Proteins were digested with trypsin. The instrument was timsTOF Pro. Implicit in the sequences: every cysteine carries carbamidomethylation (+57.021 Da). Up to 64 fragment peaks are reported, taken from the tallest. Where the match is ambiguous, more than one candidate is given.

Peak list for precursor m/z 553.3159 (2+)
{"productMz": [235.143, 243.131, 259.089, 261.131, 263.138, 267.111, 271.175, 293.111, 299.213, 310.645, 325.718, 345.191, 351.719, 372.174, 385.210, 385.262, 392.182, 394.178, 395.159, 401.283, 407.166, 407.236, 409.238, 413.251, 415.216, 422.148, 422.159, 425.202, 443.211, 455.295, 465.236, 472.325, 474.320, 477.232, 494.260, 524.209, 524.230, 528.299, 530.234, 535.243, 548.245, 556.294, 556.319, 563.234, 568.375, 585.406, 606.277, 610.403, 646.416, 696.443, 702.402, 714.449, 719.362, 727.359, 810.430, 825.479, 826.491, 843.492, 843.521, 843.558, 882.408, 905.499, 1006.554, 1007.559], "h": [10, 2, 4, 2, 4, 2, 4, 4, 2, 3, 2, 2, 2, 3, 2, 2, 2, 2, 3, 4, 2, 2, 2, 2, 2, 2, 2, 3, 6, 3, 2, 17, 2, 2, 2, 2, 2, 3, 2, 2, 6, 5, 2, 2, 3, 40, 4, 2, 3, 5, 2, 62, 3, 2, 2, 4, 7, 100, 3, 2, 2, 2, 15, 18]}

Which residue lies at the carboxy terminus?
That is arginine (R).

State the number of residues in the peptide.
9 residues long.

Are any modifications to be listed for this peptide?
No reportable modification.

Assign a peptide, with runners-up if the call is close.
VYEELALLR [very high]

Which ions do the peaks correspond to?
235.143 = a(2), 263.138 = b(2), 271.175 = y(2)-NH3, 293.111 = int. YE, 372.174 = int. EEL, 392.182 = b(3), 401.283 = y(3), 413.251 = y(7)-H2O 2+, 443.211 = int. EELA, 455.295 = y(4)-NH3, 472.325 = y(4), 568.375 = y(5)-NH3, 585.406 = y(5), 696.443 = y(6)-H2O, 714.449 = y(6), 825.479 = y(7)-H2O, 843.492 = y(7), 1006.554 = y(8), 1007.559 = y(8) iso1

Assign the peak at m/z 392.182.
mz=392.182; ion=b(3); description=the first 3 residues (VYE), charge 1+

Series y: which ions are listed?
y3, y4, y5, y6, y7 and y8.